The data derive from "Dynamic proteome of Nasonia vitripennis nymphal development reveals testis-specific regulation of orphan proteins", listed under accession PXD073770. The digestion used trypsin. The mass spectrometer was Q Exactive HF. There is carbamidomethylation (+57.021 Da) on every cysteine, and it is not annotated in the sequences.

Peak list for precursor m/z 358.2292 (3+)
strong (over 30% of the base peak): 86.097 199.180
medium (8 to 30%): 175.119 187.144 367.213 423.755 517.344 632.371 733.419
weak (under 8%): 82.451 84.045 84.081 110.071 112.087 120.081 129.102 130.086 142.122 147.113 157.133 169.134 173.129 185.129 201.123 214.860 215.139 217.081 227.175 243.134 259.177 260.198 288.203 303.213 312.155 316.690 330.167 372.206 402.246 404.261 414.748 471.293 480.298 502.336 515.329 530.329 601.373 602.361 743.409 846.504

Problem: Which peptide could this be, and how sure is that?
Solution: IILTDLTKR (0.99)

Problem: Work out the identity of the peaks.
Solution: Imm-L/I = 86.10 | a2 = 199.18 | y6 = 733.42 | y5 = 632.37 | y7++ = 423.76 | internal-LT-CO = 187.14 | y4 = 517.34 | y6++ = 367.21 | y1 = 175.12 | internal-LT = 215.14 | b2 = 227.18 | y3 = 404.26 | y7-H2O++ = 414.75 | Imm-K-NH3 = 84.08 | y5++ = 316.69 | y7 = 846.50 | internal-LTD-H2O = 312.16 | internal-LTD = 330.17 | internal-TD = 217.08 | y8++ = 480.30 | y4++ = 259.18 | y2 = 303.21 | y8-H2O++ = 471.29 | Imm-R-NH3 = 112.09

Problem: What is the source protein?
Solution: J domain-containing protein (A0A7M7QFK9), residues 62 to 70; the same sequence is also encoded elsewhere (other genes: 2).

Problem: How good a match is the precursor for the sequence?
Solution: Theoretical m/z 358.2290; mass error +0.5 ppm.

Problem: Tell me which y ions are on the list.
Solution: y1, y2, y3, y4, y5, y6, y7 and y8.

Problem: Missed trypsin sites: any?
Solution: 1 altogether: after K8.